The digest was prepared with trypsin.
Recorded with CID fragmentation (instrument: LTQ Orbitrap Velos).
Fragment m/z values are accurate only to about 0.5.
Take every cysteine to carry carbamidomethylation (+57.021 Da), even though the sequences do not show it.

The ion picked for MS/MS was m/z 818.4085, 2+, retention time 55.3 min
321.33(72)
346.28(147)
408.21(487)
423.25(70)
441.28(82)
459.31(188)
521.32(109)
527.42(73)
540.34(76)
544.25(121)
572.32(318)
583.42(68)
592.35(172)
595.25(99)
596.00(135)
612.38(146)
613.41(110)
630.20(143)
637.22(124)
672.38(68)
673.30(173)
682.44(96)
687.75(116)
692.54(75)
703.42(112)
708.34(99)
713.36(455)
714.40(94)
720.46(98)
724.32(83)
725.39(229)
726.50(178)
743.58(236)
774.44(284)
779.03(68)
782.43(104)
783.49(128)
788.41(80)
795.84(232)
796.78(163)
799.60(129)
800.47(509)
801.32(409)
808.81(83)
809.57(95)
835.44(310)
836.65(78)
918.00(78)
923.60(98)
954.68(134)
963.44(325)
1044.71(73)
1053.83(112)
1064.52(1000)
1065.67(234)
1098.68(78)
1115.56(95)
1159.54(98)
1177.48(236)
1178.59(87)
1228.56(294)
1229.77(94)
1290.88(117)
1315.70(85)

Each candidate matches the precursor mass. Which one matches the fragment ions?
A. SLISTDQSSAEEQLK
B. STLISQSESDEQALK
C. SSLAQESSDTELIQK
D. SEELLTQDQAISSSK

Answer: D, SEELLTQDQAISSSK.

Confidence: secure, 99%
Explained peaks: 321.33 is y3; 408.21 is y4; 441.28 is b4-H2O; 459.31 is b4; 521.32 is y5; 544.25 is a5; 572.32 is b5; 592.35 is y6; 673.30 is b6; 720.46 is y7; 809.57 is p-H2O++; 835.44 is y8; 963.44 is y9; 1064.52 is y10; 1065.67 is y10 M+1; 1098.68 is b10-NH3; 1115.56 is b10; 1177.48 is y11; 1178.59 is y11 M+1; 1228.56 is b11; 1315.70 is b12